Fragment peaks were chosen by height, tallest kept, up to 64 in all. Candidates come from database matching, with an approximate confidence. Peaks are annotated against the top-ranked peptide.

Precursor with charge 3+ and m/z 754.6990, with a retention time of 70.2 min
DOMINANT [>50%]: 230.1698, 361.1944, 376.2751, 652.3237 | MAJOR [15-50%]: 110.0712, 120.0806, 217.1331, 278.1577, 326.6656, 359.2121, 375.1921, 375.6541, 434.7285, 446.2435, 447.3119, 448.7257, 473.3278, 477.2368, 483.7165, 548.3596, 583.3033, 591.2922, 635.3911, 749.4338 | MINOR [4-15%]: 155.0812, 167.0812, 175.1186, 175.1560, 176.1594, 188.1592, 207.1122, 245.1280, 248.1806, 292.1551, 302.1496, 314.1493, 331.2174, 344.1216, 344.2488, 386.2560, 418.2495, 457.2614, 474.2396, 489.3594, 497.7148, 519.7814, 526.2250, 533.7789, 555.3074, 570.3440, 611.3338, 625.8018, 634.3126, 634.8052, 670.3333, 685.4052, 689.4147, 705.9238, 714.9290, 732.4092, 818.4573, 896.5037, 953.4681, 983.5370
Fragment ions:
| m/z | ion |
|---|---|
| 110.0712 | immonium H |
| 120.0806 | immonium F |
| 217.1331 | int. PF-CO |
| 230.1698 | cleaved tag |
| 245.1280 | int. PF |
| 292.1551 | b3++ |
| 302.1496 | int. PFG |
| 326.6656 | b4-H3PO4++ |
| 331.2174 | a1 |
| 359.2121 | b1 |
| 375.1921 | b5-H3PO4++ |
| 375.6541 | b4++ |
| 376.2751 | y1 |
| 418.2495 | a2 |
| 446.2435 | b2 |
| 447.3119 | y2 |
| 448.7257 | b6-H3PO4++ |
| 477.2368 | b7-H3PO4++ |
| 497.7148 | b6++ |
| 526.2250 | b7++ |
| 533.7789 | b8-H3PO4++ |
| 548.3596 | y3 |
| 555.3074 | a3 |
| 583.3033 | b3 |
| 591.2922 | b9-H3PO4++ |
| 634.8052 | b10-H3PO4++ |
| 635.3911 | y4 |
| 652.3237 | b4-H3PO4 |
| 732.4092 | y5-NH3 |
| 749.4338 | y5 |
| 896.5037 | y6 |
| 953.4681 | b7-H3PO4 |
| 983.5370 | y7 |
Candidate sequences:
  (+229.16)-ESHS(+79.97)PFGLDSFNSTAK(+229.16) (99%)
Mods: a TMT 6/10/11-plex tag on the N-terminus, phosphorylation on S4 and a TMT 6/10/11-plex tag on K16
Molecular formula: C91[13C]8H151N22[15N]2O34P
Theoretical neutral mass: 2261.0771 Da
Share of listed intensity explained: 66%
Backbone bonds with an ion: 13 of 15
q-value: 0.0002
From protein: Lysine-specific demethylase 3B (KDM3B, Q7LBC6)
Measured neutral mass: 2261.075 Da

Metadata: The sample under study is from Homo sapiens. Conditions of this sample: material: biliary tract cancer cells; strain: KKU-213; time: 30 min; extract: Fe(III)-IMAC phosphopeptide enrichment. enzyme=trypsin. Spectra were acquired on Q Exactive.